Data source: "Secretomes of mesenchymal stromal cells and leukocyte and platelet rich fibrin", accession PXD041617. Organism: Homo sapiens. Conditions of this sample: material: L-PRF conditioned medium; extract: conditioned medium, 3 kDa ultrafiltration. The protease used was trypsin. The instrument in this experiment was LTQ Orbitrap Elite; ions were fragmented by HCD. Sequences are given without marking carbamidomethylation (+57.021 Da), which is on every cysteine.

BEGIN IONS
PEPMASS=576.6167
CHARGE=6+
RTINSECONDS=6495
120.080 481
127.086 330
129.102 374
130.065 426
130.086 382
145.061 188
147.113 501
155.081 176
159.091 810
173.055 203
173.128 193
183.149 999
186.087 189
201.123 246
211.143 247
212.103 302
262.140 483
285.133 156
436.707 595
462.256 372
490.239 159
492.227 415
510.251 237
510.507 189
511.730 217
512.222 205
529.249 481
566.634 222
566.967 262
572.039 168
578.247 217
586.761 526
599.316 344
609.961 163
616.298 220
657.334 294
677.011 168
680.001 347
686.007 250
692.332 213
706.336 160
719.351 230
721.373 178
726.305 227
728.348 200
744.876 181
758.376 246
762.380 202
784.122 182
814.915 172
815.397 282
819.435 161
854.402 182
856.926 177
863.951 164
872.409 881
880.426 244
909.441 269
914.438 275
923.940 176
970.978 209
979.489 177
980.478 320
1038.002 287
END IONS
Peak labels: y1 +K at 147.113 | y2 +D at 262.140 | y4 +TV at 462.256 | y5 +H at 599.316 | y6 +E at 728.348 | y7 +S at 815.397 | y8 +G at 872.409 | y8 2+ at 436.707 | y10 2+ +GQ at 529.249 | y11 2+ +D at 586.761 | b3 +GGP at 212.103 | y1-H2O at 129.102 | y1-NH3 at 130.086 | y8-H2O at 854.402 | y9-NH3 2+ at 492.227 | y11-NH3 2+ at 578.247 | y14-H2O 2+ at 706.336 | int GP-CO at 127.086 | int GS at 145.061 | int GP at 155.081 | int DG at 173.055 | int SL-CO at 173.128 | int PL-CO at 183.149 | int GQ at 186.087 | int SL at 201.123 | int PL at 211.143 | int FH at 285.133 | imm. F at 120.080 | imm. W at 159.091
Ranking:
- GGPLDGTYRLIQFHFHWGSLDGQGSEHTVDK: very likely, 90%
Modifications: none; Chemical formula: C155H224N44O47; Theoretical neutral mass: 3453.6491 Da; Explained intensity: 58%; Backbone bonds with an ion: 10 of 30; From protein: Carbonic anhydrase 2 (CA2, P00918); Protein positions: 81-111; Residues whose order the peaks leave open: G1-P3, L4-L20, G22-Q23, T28-V29